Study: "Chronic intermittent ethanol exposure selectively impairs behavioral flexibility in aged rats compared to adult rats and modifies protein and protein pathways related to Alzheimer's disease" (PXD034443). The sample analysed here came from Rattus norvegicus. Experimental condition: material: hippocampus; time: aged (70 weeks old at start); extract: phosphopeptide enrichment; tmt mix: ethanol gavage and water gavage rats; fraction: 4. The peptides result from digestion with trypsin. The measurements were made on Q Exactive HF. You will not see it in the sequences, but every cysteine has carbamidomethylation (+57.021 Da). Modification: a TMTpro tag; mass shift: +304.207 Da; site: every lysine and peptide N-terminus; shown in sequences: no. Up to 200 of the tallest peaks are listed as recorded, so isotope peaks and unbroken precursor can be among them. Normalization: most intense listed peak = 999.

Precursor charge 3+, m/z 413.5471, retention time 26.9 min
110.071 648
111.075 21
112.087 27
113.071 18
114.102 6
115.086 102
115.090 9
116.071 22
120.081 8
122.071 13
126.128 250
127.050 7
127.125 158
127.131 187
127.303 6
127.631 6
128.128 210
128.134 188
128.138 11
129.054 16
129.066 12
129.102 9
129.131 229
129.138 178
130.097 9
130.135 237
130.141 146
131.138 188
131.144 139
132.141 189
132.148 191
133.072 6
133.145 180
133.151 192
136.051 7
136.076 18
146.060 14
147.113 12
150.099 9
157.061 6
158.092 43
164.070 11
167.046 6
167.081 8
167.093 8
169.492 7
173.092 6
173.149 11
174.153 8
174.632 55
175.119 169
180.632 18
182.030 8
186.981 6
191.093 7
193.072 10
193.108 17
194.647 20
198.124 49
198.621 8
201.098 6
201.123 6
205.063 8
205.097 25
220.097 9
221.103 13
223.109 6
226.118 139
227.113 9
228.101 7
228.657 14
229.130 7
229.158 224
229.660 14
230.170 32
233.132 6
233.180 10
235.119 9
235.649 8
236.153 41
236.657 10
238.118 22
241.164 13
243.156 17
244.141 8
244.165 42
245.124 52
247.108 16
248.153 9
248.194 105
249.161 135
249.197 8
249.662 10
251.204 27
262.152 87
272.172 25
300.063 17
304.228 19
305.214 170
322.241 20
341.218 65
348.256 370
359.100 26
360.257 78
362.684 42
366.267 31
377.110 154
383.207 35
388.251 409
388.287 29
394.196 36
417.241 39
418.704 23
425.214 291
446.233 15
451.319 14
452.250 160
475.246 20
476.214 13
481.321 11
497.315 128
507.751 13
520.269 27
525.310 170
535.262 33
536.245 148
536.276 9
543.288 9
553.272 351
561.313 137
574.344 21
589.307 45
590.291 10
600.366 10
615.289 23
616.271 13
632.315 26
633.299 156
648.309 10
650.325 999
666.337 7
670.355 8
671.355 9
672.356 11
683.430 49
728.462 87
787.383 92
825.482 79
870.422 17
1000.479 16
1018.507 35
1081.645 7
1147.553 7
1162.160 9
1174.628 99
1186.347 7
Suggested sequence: M[Oxidation]HPQYSR
Certainty: 0.99
Alternative assignments: none close
Modified residues: oxidation on M1
Chemical formula: C47[13C]7H84N14[15N]2O15S
Mass error: -0.3 ppm
Intensity explained: 66%
Species: Rattus norvegicus
Measured neutral mass: 1237.619 Da
Peak assignments:
175.119	y1
262.152	y2
425.214	y3
553.272	y4
650.325	y5
787.383	y6
394.196	y6^2
452.250	b1
589.307	b2
158.092	y1-17
244.141	y2-18
245.124	y2-17
535.262	y4-18
536.245	y4-17
632.315	y5-18
633.299	y5-17
525.310	b2-64
561.313	a2
198.124	int(PQ-28)
226.118	int(PQ)
235.119	int(HP)
476.214	int(PQYS)
110.071	Imm-H
112.087	Imm-R-17
136.076	Imm-Y
305.214	cleaved tag
126.128	tag reporter
127.125	tag reporter
127.131	tag reporter
128.128	tag reporter
128.134	tag reporter
128.138	tag reporter
129.131	tag reporter
129.138	tag reporter
130.135	tag reporter
130.141	tag reporter
131.138	tag reporter
131.144	tag reporter
132.141	tag reporter
132.148	tag reporter
133.145	tag reporter
133.151	tag reporter
111.075	Imm-H+i